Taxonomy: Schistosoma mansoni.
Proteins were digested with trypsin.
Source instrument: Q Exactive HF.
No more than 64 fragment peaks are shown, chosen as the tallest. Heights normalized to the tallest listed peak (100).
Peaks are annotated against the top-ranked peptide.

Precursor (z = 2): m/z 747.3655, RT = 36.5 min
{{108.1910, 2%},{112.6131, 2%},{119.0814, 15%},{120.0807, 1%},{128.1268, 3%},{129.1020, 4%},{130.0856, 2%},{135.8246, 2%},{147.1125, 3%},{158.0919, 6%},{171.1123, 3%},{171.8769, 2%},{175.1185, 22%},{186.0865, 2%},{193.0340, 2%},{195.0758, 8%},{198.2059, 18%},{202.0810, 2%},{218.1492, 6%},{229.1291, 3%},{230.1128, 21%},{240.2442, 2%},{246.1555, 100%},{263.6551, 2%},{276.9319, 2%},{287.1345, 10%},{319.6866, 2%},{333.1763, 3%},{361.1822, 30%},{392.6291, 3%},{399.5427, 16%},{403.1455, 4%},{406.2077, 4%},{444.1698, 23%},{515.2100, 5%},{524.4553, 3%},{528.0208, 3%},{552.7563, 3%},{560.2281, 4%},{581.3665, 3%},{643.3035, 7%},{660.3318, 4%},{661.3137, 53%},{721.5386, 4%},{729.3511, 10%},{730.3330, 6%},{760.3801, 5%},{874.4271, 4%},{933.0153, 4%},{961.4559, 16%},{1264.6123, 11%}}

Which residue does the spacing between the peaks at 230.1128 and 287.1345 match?
Difference 57.0217, in line with glycine (G) (residue mass 57.0215).

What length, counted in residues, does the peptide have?
It contains 15 residues.

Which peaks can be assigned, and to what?
661.3137 (y7), 444.1698 (int(PSGSN[Deamidated])), 230.1128 (b2), 961.4559 (y10), 1264.6123 (y13), 287.1345 (b3), 643.3035 (y7-H2O), 218.1492 (y2), 760.3801 (y8), 515.2100 (int(PSGSN[Deamidated]A)), 129.1020 (y1-H2O), 874.4271 (y9), 333.1763 (y3), 147.1125 (y1), 130.0856 (y1-NH3), 120.0807 (immonium F)

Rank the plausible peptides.
TQGFVSNVPSGSN[Deamidated]AK, probability 0.98

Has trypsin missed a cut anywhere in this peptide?
Missed cleavages: none.

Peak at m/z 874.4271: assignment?
The peak at m/z 874.4271 comes from y9, that is, the last 9 residues (NVPSGSNAK), charge 1+.

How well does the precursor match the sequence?
The computed m/z is 747.3652; the error is therefore +0.4 ppm.